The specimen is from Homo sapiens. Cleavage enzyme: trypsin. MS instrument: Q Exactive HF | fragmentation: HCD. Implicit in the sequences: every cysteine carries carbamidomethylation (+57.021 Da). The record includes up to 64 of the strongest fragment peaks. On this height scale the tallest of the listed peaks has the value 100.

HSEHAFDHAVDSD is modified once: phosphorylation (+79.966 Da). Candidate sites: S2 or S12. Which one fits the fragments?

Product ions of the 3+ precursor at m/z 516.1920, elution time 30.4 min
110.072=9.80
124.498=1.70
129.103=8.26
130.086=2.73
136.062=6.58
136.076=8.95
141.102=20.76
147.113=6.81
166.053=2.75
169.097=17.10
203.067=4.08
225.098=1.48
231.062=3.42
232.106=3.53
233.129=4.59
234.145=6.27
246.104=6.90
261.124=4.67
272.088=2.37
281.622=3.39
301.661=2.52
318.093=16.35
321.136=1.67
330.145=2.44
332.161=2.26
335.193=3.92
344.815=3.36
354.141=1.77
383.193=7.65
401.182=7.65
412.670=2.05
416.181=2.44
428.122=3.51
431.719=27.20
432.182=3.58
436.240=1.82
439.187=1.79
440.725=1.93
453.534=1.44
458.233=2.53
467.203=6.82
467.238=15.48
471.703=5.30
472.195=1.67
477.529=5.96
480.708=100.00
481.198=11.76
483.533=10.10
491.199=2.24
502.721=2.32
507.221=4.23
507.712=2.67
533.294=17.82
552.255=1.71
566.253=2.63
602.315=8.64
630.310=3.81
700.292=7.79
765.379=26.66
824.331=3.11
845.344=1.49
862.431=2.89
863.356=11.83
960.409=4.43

S12 is the site: HSEHAFDHAVDS[Phospho]D. The signal assigned to b4(2+) at 246.104, b5(2+) at 281.622 and b8(2+) at 481.198 is compatible with S12 and not with S2.

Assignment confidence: high, 99%
Ion assignments:
mz,ion
225.098,b2
354.141,b3
491.199,b4
246.104,b4(2+)
281.622,b5(2+)
824.331,b7
412.670,b7(2+)
481.198,b8(2+)
566.253,b10(2+)
203.067,y2-H3PO4
318.093,y3-H3PO4
472.195,b8-H2O(2+)
507.712,b9-H2O(2+)
483.533,p-H3PO4(3+)
110.072,H immonium